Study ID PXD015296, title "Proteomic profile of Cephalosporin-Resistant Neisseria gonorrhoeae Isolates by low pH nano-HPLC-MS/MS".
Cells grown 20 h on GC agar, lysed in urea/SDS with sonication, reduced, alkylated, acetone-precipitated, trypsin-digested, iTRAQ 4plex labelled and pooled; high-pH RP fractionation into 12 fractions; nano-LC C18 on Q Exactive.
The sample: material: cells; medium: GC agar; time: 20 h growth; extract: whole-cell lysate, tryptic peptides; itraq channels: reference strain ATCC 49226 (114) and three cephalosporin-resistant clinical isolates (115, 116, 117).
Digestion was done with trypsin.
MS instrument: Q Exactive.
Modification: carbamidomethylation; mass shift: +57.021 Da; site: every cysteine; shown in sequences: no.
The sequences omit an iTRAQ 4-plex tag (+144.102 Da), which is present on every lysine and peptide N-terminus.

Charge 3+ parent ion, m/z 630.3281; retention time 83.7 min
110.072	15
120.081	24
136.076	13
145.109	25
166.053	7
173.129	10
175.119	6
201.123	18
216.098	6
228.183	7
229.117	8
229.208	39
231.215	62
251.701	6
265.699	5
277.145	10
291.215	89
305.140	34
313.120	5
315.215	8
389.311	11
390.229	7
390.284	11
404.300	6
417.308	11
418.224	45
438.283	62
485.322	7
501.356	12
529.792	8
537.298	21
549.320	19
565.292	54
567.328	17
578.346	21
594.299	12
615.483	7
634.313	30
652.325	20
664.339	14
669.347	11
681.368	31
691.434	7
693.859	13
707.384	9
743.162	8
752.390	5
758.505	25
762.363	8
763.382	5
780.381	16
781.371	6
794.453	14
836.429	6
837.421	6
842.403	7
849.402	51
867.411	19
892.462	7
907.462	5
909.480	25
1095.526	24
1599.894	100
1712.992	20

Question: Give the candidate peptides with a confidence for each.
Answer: CLFSQSIDLNEFK
Probability correct: 99%
Other candidates: none close

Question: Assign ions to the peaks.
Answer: 120.081 [F immonium], 145.109 [tag ion], 173.129 [internal SI-CO], 201.123 [internal SI], 216.098 [internal SQ], 229.117 [internal ID], 277.145 [a1], 291.215 [y1], 305.140 [b1], 390.229 [a2], 418.224 [b2], 438.283 [y2], 537.298 [a3], 549.320 [y3-H2O], 565.292 [b3], 567.328 [y3], 634.313 [b4-H2O], 652.325 [b4], 664.339 [y4-NH3], 681.368 [y4], 752.390 [a5], 780.381 [b5], 794.453 [y5], 849.402 [b6-H2O], 867.411 [b6], 892.462 [y6-NH3], 909.480 [y6], 1095.526 [b8]